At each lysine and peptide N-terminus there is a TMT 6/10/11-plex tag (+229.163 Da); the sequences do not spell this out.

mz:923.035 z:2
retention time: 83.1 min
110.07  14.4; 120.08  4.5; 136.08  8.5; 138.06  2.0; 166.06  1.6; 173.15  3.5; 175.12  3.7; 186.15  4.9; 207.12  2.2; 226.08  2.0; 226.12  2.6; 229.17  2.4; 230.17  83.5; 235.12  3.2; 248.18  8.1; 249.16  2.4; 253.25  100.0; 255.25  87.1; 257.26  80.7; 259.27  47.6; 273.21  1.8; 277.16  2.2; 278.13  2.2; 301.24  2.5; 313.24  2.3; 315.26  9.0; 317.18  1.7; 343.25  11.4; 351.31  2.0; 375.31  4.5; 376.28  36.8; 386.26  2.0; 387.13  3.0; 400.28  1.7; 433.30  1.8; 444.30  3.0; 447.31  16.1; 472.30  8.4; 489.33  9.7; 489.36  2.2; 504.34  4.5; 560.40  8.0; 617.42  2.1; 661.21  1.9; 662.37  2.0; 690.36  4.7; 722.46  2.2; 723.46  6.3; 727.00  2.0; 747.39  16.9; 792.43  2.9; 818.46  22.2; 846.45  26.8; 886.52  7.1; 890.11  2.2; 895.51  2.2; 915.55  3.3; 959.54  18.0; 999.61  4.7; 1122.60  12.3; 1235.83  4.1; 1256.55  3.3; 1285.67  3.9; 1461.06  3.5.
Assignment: LEW[+31.9898]GVLYYIAK
Reliability: 0.90
PTMs: dioxidation on W3
Calculated monoisotopic mass: 1844.0490 Da
Explained intensity: 41%
Source protein: Peroxygenase (KIW84_063752, A0A9D4W9R0)
Residues: 194-204
Observed mass: 1844.055 Da
Residues whose order the peaks leave open: none
Explained peaks:
136.08  Y immonium
230.17  cleaved tag
315.26  a1
343.25  b1
376.28  y1
444.30  a2
447.31  y2
472.30  b2
560.40  y3
662.37  a3
690.36  b3
723.46  y4
747.39  b4
818.46  a5
846.45  b5
886.52  y5
959.54  b6
999.61  y6
1122.60  b7
1285.67  b8

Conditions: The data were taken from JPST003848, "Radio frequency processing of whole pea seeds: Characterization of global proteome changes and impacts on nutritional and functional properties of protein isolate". Organism: Lathyrus oleraceus subsp. oleraceus. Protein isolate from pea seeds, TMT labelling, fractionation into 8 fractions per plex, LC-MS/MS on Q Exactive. Sample details: material: seed protein isolate. Proteolytic enzyme: trypsin. The measurements were made on Q Exactive.